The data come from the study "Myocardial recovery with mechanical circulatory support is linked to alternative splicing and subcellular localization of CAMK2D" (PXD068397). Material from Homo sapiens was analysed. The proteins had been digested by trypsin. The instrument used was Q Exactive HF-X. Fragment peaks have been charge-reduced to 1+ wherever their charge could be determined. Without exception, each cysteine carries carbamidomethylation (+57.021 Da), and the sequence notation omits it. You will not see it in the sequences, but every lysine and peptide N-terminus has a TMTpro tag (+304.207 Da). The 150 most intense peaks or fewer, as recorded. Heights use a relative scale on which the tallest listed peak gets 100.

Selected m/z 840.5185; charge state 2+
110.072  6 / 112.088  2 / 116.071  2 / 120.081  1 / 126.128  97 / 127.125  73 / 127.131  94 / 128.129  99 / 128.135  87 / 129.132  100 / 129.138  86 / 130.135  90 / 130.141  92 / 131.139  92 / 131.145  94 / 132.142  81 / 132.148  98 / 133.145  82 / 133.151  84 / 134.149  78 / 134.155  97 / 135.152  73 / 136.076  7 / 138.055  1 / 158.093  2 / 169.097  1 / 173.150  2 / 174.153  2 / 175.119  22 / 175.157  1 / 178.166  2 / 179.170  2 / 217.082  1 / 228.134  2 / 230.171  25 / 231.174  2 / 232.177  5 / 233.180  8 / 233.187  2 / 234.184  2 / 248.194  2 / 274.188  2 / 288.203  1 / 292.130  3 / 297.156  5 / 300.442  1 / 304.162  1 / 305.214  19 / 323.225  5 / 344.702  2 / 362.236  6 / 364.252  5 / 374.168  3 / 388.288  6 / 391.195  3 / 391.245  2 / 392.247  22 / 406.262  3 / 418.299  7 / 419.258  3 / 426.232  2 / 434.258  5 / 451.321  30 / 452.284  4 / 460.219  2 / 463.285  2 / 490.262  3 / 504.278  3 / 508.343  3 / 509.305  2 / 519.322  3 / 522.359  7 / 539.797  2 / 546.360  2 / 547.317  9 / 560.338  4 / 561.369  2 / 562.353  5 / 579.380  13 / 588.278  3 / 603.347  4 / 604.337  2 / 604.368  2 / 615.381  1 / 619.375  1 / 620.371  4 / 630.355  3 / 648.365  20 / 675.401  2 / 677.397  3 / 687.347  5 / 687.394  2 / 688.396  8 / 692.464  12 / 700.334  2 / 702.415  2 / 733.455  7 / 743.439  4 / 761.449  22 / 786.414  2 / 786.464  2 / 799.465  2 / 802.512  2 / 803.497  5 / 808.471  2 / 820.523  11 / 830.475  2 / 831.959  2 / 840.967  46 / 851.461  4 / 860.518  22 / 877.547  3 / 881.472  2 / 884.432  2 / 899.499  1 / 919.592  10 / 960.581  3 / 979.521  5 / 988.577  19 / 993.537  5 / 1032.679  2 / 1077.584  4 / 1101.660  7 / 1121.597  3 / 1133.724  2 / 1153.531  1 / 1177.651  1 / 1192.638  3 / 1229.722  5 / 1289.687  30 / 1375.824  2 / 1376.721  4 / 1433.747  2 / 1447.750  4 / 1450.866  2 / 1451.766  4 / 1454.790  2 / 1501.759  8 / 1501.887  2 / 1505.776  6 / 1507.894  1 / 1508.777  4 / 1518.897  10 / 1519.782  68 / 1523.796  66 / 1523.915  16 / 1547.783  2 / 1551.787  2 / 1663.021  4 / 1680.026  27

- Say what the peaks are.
  126.128 (tag reporter), 127.125 (tag reporter), 127.131 (tag reporter), 128.129 (tag reporter), 128.135 (tag reporter), 129.132 (tag reporter), 129.138 (tag reporter), 130.135 (tag reporter), 130.141 (tag reporter), 131.139 (tag reporter), 131.145 (tag reporter), 132.142 (tag reporter), 132.148 (tag reporter), 133.145 (tag reporter), 133.151 (tag reporter), 134.149 (tag reporter), 134.155 (tag reporter), 135.152 (tag reporter), 305.214 (cleaved tag), 362.236 (b1), 419.258 (b2), 451.321 (y1), 519.322 (a3), 547.317 (b3), 561.369 (y2-H2O), 562.353 (y2-NH3), 579.380 (y2), 620.371 (a4), 630.355 (b4-H2O), 648.365 (b4), 692.464 (y3), 733.455 (a5), 743.439 (b5-H2O), 761.449 (b5), 802.512 (y4-H2O), 803.497 (y4-NH3), 820.523 (y4), 860.518 (b6), 919.592 (y5), 960.581 (a7), 988.577 (b7), 1032.679 (y6), 1101.660 (b8), 1133.724 (y7), 1229.722 (b9), 1680.026 (p)

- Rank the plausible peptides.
  GGQTIVQLQK - high

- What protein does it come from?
  RNA-binding protein Nova-1 (NOVA1, P51513), residues 68 to 77; number of other genes with the same peptide: 1.

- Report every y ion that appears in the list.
  y1, y2, y3, y4, y5, y6 and y7.

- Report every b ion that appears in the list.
  b1, b2, b3, b4, b5, b6, b7, b8 and b9.